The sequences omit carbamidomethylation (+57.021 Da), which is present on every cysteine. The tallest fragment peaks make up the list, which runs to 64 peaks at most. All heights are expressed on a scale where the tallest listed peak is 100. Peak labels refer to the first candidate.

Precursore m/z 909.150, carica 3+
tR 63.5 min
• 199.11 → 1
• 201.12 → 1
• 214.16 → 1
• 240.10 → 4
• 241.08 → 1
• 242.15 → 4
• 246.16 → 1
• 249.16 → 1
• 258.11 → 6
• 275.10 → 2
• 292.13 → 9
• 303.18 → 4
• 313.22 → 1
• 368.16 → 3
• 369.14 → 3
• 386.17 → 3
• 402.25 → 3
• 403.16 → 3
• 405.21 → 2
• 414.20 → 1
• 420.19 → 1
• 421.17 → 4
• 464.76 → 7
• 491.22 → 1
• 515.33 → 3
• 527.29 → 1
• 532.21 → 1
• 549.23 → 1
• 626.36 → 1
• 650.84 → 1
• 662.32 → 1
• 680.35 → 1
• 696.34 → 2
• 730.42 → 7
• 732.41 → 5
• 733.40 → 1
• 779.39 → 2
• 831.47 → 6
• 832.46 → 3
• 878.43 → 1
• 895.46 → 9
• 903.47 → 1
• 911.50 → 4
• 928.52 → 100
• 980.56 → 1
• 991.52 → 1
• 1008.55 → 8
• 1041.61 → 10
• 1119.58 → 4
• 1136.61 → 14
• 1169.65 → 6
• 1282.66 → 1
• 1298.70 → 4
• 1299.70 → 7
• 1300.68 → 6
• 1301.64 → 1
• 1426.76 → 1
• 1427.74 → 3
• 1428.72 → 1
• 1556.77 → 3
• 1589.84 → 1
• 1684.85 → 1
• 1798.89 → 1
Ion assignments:
199.11: int. PT
214.16: int. LQ-28
240.10: int. QE-18
242.15: int. LQ
258.11: int. QE
292.13: int. QY
303.18: y2
313.22: b3
368.16: int. QEQ-18
386.17: int. QEQ
402.25: y3
403.16: int. YQE-18
405.21: int. YLQ
414.20: int. PTSQ
420.19: int. QQY
421.17: int. YQE
464.76: y8^2+
515.33: y4
527.29: int. PTSQL
549.23: int. QYQE
626.36: y5-17
730.42: y6
732.41: b6
831.47: y7
878.43: b7-17
895.46: b7
903.47: precursor-17^3+
911.50: y8-17
928.52: y8
980.56: a8
991.52: b8-17
1008.55: b8
1041.61: y9
1119.58: b9-17
1136.61: b9
1169.65: y10
1282.66: b10-17
1298.70: y11
1299.70: b10
1426.76: y12
1427.74: b11
1556.77: b12
1589.84: y13
1684.85: b13
Likeliest peptide: KLAQQYYLQYQEQIPTSQLVQR
Est. probability: 99%
Modifications: none
Molecular formula: C123H193N33O37
Matched intensity: 89%
Cleavages seen: 15 of 21
Protein match: Proteasome subunit alpha type (DPMN_075789, A0A9D3YL62)
Neutral mass: 2724.428 Da
Order not fixed by the main ion series: K1-A3, Q4-Y6, S17-Q18, Q21-R22

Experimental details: Taxon: Dreissena polymorpha. Proteolysis: trypsin. These spectra were measured on Q Exactive.